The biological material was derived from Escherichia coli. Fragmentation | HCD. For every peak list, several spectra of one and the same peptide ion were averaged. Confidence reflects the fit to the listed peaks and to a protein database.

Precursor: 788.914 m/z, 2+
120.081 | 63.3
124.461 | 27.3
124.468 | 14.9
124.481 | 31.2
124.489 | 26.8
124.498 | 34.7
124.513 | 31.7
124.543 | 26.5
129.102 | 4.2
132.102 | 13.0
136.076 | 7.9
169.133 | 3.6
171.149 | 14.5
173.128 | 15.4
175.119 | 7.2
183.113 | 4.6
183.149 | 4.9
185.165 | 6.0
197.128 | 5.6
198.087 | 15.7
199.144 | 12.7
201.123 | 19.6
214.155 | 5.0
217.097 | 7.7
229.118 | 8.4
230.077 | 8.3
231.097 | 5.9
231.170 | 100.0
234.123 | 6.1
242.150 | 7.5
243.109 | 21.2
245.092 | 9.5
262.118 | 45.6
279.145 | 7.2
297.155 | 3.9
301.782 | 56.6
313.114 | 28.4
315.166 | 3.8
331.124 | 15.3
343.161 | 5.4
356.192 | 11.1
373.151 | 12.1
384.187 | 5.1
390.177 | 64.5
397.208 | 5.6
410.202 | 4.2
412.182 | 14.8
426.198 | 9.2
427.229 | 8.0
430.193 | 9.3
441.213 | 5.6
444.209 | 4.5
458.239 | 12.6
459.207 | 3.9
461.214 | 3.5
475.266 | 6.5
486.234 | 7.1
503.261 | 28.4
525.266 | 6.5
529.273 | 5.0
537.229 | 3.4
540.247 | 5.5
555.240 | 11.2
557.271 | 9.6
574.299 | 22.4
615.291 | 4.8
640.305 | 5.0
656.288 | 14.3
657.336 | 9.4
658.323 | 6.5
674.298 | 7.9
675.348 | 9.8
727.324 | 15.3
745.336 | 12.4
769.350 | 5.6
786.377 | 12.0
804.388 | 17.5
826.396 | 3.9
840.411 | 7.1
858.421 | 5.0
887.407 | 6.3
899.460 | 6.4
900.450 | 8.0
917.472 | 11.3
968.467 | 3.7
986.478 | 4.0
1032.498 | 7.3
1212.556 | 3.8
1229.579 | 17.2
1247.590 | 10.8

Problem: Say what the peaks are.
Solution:
132.10 → y1 +L
231.17 → y2 +V
262.12 → b2 +FN
390.18 → b3 +Q
503.26 → b4 +L
574.30 → b5 +A
675.35 → b6 +T
804.39 → b7 +E
917.47 → b8 +I
1032.50 → b9 +D
1247.59 → b11 +NT
245.09 → b2-NH3
373.15 → b3-NH3
486.23 → b4-NH3
557.27 → b5-NH3
657.34 → b6-H2O
658.32 → b6-NH3
786.38 → b7-H2O
899.46 → b8-H2O
900.45 → b8-NH3
1229.58 → b11-H2O
234.12 → a2
475.27 → a4
171.15 → int(VV-CO)
173.13 → int(TV-CO)
183.11 → int(TV-H2O)
199.14 → int(VV)
201.12 → int(TV)
214.16 → int(QL-CO)
229.12 → int(ID)
230.08 → int(DN)
231.10 → int(TE)
242.15 → int(QL)
243.11 → int(NQ)
297.16 → int(NTV-H2O)
313.11 → int(DNT-H2O)
315.17 → int(NTV)
331.12 → int(DNT)
343.16 → int(IDN)
356.19 → int(NQL)
427.23 → int(NQLA)
430.19 → int(DNTV)
444.21 → int(IDNT)
459.21 → int(TEID)
120.08 → immonium F

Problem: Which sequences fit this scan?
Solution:
#1 FNQLATEIDNTVVL | 0.99

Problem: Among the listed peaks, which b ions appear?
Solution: b2, b3, b4, b5, b6, b7, b8, b9 and b11.

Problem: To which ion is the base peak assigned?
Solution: At m/z 231.170 the ion is y2, which denotes the last 2 residues (VL), charge 1+.

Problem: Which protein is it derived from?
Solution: Thiol peroxidase (tpx, P0A862), residues 68 to 81.

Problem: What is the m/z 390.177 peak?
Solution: mz=390.177; ion=b3; description=the first 3 residues (FNQ), charge 1+